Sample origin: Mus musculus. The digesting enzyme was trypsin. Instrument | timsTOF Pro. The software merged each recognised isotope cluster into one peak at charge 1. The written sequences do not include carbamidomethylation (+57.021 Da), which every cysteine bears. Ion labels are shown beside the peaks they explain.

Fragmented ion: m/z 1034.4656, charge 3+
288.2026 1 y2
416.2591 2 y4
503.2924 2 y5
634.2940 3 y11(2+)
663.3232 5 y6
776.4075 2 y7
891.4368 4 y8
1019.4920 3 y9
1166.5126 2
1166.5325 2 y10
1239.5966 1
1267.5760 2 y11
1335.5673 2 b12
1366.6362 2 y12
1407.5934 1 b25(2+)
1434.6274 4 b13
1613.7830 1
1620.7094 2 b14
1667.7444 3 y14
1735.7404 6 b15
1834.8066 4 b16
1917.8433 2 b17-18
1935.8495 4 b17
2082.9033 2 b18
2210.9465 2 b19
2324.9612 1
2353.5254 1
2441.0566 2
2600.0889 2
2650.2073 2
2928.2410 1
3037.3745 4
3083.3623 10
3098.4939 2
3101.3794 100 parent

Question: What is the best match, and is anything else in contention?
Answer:
#1 EM[Oxidation]ADAFHLAGFEVWDVTM[Oxidation]QDLCSGAIR (confidence 99%)

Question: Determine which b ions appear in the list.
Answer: b12, b13, b14, b15, b16, b17, b18, b19 and b25.

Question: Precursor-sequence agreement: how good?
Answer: The error is +0.7 ppm relative to the theoretical m/z of 1034.4649.

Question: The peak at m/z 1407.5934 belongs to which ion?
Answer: The identity of the m/z 1407.5934 peak is b25(2+): the first 25 residues (EMADAFHLAGFEVWDVTMQDLCSGA), charge 2+.